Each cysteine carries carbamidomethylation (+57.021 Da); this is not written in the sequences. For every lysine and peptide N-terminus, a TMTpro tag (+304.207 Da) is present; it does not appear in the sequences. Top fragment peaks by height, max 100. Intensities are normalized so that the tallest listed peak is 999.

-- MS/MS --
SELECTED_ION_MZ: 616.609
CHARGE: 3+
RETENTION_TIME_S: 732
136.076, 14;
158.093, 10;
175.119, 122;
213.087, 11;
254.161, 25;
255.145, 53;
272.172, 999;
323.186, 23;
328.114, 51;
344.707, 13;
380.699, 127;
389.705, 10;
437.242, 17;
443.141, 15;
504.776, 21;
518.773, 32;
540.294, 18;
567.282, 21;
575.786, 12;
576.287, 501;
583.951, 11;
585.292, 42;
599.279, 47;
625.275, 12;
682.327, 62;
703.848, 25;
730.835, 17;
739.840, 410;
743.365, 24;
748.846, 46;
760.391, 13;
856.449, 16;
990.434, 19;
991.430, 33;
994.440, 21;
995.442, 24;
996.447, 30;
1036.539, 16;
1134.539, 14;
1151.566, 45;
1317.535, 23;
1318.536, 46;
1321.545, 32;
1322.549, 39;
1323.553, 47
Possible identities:
- S[+79.9663]RDDLYDPDDPR [99%]
Mods: phosphorylation on S1; Chemical formula: C68[13C]7H116N19[15N]2O31P; Matched intensity: 82%; Source protein: Lipolysis-stimulated lipoprotein receptor (Lsr, Q99KG5); Protein's organism: Mus musculus; Precursor neutral mass: 1846.805 Da
Identified fragments: y2 272.172, b7-H3PO4++ 576.287, b10-H3PO4++ 739.840, b4-H3PO4++ 380.699, y1 175.119, b9-H3PO4++ 682.327, y2-NH3 255.145, DPD internal 328.114, y5 599.279, b7-H3PO4 1151.566, b6-H3PO4++ 518.773, y2-H2O 254.161, b3-H3PO4++ 323.186, b5-H3PO4++ 437.242, b6-H3PO4 1036.539, DPDD internal 443.141, immonium Y 136.076, b4-H3PO4 760.391, b7++ 625.275, precursor-H3PO4+++ 583.951, DP internal 213.087, y1-NH3 158.093

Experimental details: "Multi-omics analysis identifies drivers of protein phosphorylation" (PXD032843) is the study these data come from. This one is from Mus musculus. The study asks which genetic factors drive protein phosphorylation across genetically diverse mice. Heart, kidney and liver from one male and one female mouse of each of 58 Collaborative Cross strains were profiled for proteins, phosphopeptides and transcripts. Phosphorylation QTL were mapped and mediation analysis identified kinases and other regulators. Each run is a TMT multiplex of many mice. Conditions of this sample: strain: Collaborative Cross strains (mixed in multiplex); material: kidney; treatment: fasted 6 hours; extract: Fe-NTA phosphopeptide enrichment; multiplexed samples: male and female mice of 58 Collaborative Cross strains plus pooled reference. The digest was prepared with trypsin. Acquired with HCD fragmentation.